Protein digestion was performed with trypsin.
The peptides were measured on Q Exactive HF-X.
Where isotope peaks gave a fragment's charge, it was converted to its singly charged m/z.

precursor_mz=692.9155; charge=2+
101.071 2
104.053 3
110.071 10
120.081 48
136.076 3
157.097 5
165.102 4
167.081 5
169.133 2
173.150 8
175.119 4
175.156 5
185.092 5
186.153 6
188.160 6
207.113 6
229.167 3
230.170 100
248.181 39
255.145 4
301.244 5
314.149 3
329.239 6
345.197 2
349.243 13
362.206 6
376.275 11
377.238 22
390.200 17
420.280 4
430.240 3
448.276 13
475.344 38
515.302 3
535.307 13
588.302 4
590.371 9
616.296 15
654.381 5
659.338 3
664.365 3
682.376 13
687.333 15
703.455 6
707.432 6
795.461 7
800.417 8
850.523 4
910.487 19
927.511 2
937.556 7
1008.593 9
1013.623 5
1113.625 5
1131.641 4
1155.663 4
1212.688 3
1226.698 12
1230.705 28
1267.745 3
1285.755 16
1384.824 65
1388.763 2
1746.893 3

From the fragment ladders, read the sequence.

Precursor at m/z 692.9155 and 2+, hence neutral mass 1383.816 Da.

Reading from the C-terminal end, the y series starts at water plus a proton (19.018):
y2 475.344: +456.326 = maybe K(+229.16) + V; order not shown
y3 590.371: +115.027 = D
y4 703.455: +113.084 = L/I
y5 850.523: +147.068 = F
y6 937.556: +87.033 = S
y7 1008.593: +71.037 = A
End of the y ladder to MH+: 376.23 = F with the terminal +229.16

The b ladder begins at 1.007 (a proton) and is read from the N-terminus:
b1 377.238: +376.231 = F with the terminal +229.16
b2 448.276: +71.038 = A
b3 535.307: +87.031 = S
b4 682.376: +147.069 = F
b5 795.461: +113.085 = L/I
b6 910.487: +115.026 = D
b7 1267.745: +357.258 = K(+229.16)
Gap from the last b ion to MH+ - H2O: 99.07 = V

Result: (+229.16)-FASFIDK(+229.16)V, 1383.817 Da (calculated). The mass differences alone cannot distinguish L from I.

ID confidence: 0.99
Fragment annotation:
120.08  Imm-F
230.17  intact tag
349.24  a1
377.24  b1
420.28  a2
448.28  b2
475.34  y2
535.31  b3
590.37  y3
654.38  a4
664.37  b4-H2O
682.38  b4
703.46  y4
795.46  b5
850.52  y5
910.49  b6
937.56  y6
1008.59  y7
1267.75  b7
1384.82  p